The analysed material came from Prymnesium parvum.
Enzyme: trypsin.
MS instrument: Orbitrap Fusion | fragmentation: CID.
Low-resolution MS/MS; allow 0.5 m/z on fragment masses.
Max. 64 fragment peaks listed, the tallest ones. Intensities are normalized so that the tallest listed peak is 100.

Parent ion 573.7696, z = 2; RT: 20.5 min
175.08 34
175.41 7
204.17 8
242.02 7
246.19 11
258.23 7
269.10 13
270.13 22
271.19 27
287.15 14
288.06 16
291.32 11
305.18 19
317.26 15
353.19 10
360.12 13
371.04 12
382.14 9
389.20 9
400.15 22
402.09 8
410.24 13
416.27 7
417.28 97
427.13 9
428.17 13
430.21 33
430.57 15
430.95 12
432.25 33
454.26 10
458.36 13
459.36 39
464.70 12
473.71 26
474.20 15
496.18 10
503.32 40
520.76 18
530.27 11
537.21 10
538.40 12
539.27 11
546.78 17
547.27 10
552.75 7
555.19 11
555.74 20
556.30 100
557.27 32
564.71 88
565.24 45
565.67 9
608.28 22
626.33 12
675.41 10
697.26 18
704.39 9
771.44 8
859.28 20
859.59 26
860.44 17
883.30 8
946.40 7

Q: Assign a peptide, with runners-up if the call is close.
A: EASPSTAADAAR
Certainty: 99%
Other contenders: none close

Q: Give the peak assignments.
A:
175.08  y_1
246.19  y_2
317.26  y_3
432.25  y_4
503.32  y_5
675.41  y_7
859.59  y_9
430.21  y_9²⁺
946.40  y_10
473.71  y_10²⁺
288.06  b_3
270.13  b_3-H2O
454.26  b_5-H2O
555.19  b_6-H2O
626.33  b_7-H2O
697.26  b_8-H2O
883.30  b_10-H2O
564.71  precursor-H2O²⁺
860.44  y_9 isotope

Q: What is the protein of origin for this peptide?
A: Lipoyl-binding domain-containing protein (AB1Y20_022087, A0AB34JHS5), residues 177 to 188.

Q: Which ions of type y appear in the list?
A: y1, y2, y3, y4, y5, y7, y9 and y10.

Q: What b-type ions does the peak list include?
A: b3.

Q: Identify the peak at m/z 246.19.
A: For m/z 246.19, the assignment is y_2: the last 2 residues (AR), charge 1+.